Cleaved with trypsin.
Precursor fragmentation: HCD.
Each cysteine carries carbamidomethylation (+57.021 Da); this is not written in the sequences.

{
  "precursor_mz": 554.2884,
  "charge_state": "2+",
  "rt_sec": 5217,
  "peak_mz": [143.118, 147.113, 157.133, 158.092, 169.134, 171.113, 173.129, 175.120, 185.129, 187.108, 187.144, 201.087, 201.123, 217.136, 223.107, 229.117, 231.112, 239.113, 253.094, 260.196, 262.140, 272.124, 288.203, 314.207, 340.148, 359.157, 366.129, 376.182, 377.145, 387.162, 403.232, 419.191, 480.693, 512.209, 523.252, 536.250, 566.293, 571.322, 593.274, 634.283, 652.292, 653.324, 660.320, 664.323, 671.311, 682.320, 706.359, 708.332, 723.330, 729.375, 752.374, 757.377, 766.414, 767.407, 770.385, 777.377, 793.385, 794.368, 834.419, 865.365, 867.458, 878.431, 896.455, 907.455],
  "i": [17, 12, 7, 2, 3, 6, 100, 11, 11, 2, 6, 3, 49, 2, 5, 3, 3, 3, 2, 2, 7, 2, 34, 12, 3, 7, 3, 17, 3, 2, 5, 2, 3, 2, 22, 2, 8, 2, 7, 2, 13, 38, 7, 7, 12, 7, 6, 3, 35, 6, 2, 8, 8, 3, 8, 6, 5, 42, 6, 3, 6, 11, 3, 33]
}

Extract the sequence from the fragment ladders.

For the precursor at m/z 554.2884 in charge state 2+, the neutral mass is 1106.562 Da.

In the y series, reading runs from the C-terminus and begins at water plus a proton (19.018):
y1 147.113: +128.095 = K
y2 262.140: +115.027 = D
y3 376.182: +114.042 = N
y4 523.252: +147.070 = F
y5 652.292: +129.040 = E
y6 723.330: +71.038 = A
y7 794.368: +71.038 = A
y8 907.455: +113.087 = L/I
From the last y ion to the whole peptide (MH+): 200.11 = a gap that may be L/I + S, or T + V (this step gives no order)

b series from the N-terminal end, starting value H+ (1.007):
b2 201.123: +200.116 = a gap that may be L/I + S, or T + V (this step gives no order)
b3 314.207: +113.084 = L/I

So far the sequence reads [200.116]LAAEFNDK, with masses in place of the unread parts. Read L as L or I.

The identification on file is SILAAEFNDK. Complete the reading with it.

The gap of 200.116 is SI, calculated 200.116.
Whole peptide: calculated 1106.561 Da, measured 1106.562.

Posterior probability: 99%
Interpreted peaks: {"147.11": "y1", "157.13": "internal LA-CO", "173.13": "a2", "185.13": "internal LA", "201.09": "internal AE", "201.12": "b2", "262.14": "y2", "272.12": "internal AAE", "314.21": "b3", "359.16": "y3-NH3", "376.18": "y3", "377.15": "internal FND", "419.19": "internal AAEF", "523.25": "y4", "634.28": "y5-H2O", "652.29": "y5", "723.33": "y6", "794.37": "y7", "907.46": "y8"}